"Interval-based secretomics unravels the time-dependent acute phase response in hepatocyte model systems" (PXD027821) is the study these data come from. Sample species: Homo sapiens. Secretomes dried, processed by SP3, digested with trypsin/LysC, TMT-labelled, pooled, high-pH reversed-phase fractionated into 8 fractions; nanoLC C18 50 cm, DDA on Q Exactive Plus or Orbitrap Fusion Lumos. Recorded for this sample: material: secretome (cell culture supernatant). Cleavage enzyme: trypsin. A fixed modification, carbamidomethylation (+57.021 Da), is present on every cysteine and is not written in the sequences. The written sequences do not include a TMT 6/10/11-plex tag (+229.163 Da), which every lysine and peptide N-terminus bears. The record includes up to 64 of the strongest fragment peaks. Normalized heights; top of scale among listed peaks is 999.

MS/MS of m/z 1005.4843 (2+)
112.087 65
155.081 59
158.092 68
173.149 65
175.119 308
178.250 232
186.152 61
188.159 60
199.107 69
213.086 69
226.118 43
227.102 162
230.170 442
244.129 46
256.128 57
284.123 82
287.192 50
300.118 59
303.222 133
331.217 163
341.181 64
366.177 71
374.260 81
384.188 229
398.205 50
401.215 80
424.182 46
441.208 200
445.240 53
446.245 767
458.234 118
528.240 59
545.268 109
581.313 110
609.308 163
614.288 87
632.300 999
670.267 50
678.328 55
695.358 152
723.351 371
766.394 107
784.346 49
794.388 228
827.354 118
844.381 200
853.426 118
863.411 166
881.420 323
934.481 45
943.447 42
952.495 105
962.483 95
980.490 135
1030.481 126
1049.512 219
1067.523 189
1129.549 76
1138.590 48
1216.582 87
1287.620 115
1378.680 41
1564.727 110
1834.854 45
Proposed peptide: TDYNASVSVPDSSGPER
Assignment confidence: near certain, 99%
Theoretical neutral mass: 2008.9541 Da
Error: -0.0 ppm
Bond coverage: 14 of 16
Protein match: Heterogeneous nuclear ribonucleoprotein K (HNRNPK, P61978)
Organism: Homo sapiens
Residues whose order the peaks leave open: P10-D11, P15-E16
Matched peaks: y1+ (175.119), y3+ (401.215), y4+ (458.234), y5+ (545.268), y6+ (632.300), y8+ (844.381), y9+ (943.447), y10+ (1030.481), y11+ (1129.549), y12+ (1216.582), y13+ (1287.620), y15+ (1564.727), b1+ (331.217), b2+ (446.245), b3+ (609.308), b4+ (723.351), b5+ (794.388), b6+ (881.420), b7+ (980.490), b8+ (1067.523), b11+ (1378.680), y1-NH3+ (158.092), y3-NH3+ (384.188), y4-NH3+ (441.208), y5-NH3+ (528.240), y6-H2O+ (614.288), y8-NH3+ (827.354), b6-H2O+ (863.411), b7-H2O+ (962.483), b8-H2O+ (1049.512), a1+ (303.222), a3+ (581.313), a4+ (695.358), a5+ (766.394), a6+ (853.426), a7+ (952.495), int. GP (155.081), int. PE-CO (199.107), int. PD (213.086), int. PE (227.102), int. GPE (284.123), int. PDS (300.118), imm(R-NH3) (112.087), whole tag (230.170)